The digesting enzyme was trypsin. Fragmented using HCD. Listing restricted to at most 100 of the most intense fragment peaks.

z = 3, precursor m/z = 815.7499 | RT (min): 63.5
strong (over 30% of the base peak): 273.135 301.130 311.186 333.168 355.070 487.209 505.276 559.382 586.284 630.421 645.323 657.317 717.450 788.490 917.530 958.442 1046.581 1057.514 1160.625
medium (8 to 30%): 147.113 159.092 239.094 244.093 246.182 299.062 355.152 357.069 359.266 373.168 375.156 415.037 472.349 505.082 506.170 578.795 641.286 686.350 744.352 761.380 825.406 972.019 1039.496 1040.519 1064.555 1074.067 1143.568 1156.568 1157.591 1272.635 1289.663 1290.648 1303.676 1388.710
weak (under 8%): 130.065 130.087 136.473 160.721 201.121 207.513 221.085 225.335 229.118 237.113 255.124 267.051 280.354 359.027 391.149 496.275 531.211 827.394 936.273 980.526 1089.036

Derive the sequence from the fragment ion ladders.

The neutral mass calculated from the precursor m/z 815.7499 and charge 3+ is 2444.228 Da.

From the C-terminus, the y series, with water plus one proton (19.018) as its origin:
y1 147.113: +128.095 = K
y2 246.182: +99.069 = V
y3 359.266: +113.084 = L/I
y4 472.349: +113.083 = L/I
y5 559.382: +87.033 = S
y6 630.421: +71.039 = A
y7 717.450: +87.029 = S
y8 788.490: +71.040 = A
y9 917.530: +129.040 = E
y10 1046.581: +129.051 = E
y11 1160.625: +114.044 = N
y12 1289.663: +129.038 = E
How far from the last y ion to MH+? 1155.57 = a gap of unknown composition

b ladder as read from the N-terminus, with a proton (1.007) as the base:
b2 301.130: +300.123 = a gap that could be H + Y, or N + W
b3 487.209: +186.079 = W
b4 586.284: +99.075 = V
b5 657.317: +71.033 = A
b6 744.352: +87.035 = S
b8 958.442: +214.090 = a gap that could be D + V
b9 1057.514: +99.072 = V
b10 1156.568: +99.054 = V

So far the sequence reads <300.123>WVAS<214.090>VVENEEASASLLVK, with masses in place of the unread parts. L stands for leucine or isoleucine, which have the same mass.

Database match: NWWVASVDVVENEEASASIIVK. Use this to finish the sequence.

NW weighs 300.122, for the gap of 300.123.
VD weighs 214.095, for the gap of 214.090.
The whole peptide comes to 2444.222 Da, against 2444.228 measured.

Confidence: 99%
Identified fragments:
- 788.490: y8
- 917.530: y9
- 487.209: b3
- 717.450: y7
- 273.135: a2
- 301.130: b2
- 1160.625: y11
- 958.442: b8
- 586.284: b4
- 559.382: y5
- 630.421: y6
- 1057.514: b9
- 657.317: b5
- 1046.581: y10
- 359.266: y3
- 1272.635: y12-NH3
- 1289.663: y12
- 472.349: y4
- 246.182: y2
- 825.406: b7-H2O
- 244.093: int EN
- 159.092: W immonium
- 147.113: y1
- 1064.555: y20-NH3^2
- 1157.591: y21-NH3^2
- 373.168: int WW
- 1039.496: b9-H2O
- 744.352: b6
- 1156.568: b10
- 686.350: y13-NH3^2
- 229.118: int VE
- 130.087: y1-NH3